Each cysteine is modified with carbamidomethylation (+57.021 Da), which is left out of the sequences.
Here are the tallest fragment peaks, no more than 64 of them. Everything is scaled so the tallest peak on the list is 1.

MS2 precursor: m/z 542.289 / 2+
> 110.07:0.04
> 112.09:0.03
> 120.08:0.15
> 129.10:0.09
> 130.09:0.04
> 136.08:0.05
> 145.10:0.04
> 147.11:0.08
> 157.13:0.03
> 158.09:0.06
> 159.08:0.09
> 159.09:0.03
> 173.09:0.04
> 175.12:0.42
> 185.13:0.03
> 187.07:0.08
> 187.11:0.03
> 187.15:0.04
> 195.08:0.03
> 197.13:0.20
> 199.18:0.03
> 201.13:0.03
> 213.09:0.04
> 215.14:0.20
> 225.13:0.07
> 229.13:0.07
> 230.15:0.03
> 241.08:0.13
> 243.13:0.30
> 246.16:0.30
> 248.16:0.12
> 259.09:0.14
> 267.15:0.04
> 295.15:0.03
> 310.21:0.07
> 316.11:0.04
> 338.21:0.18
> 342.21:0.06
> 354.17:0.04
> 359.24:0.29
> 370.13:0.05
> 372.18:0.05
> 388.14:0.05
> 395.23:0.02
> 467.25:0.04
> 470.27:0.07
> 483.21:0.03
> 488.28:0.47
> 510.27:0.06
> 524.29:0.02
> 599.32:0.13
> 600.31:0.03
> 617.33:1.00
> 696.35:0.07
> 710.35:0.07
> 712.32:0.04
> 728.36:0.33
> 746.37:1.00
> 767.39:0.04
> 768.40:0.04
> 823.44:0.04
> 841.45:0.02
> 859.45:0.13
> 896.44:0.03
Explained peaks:
y1 +R: 175.12
y2 +A: 246.16
y3 +L: 359.24
y4 +E: 488.28
y5 +E: 617.33
y6 +E: 746.37
y7 +L: 859.45
b2 +(-17.03)-QL: 225.13
b3 +L: 338.21
b4 +E: 467.25
y1-17: 158.09
y2-17: 229.13
y3-17: 342.21
y4-18: 470.27
y5-18: 599.32
y6-18: 728.36
y7-18: 841.45
a2: 197.13
a3: 310.21
internal-LA-28: 157.13
internal-LA: 185.13
internal-LE-28: 215.14
internal-EE-18: 241.08
internal-LE: 243.13
internal-EE: 259.09
internal-LEE-18: 354.17
internal-LEE: 372.18
Imm-R-17: 112.09
Putative IDs:
1) (-17.03)-QLLEEELAR | 99%
Monoisotopic mass: 1082.5608 Da
Matched intensity: 77%
Backbone bonds with an ion: 7 of 8
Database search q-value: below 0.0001
Protein match: Plectin (PLEC, Q15149)
Measured neutral mass: 1082.563 Da

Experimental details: The sample comes from Homo sapiens. Cells grown 72 h, crosslinked with DTBP, lysed in RIPA, cell bodies washed off, adhesion complexes scraped, acetone-precipitated, in-gel trypsin digested; nanoLC-MS/MS (UltiMate 3000, Q Exactive HF, 60 min gradient), Mascot/Scaffold spectral counting. Sample conditions: material: integrin adhesion complexes from keratinocytes; time: 72 h culture; extract: DTBP-crosslinked integrin adhesion complex isolation, in-gel trypsin digestion. Cleaved with trypsin. Instrument for these spectra: Q Exactive HF.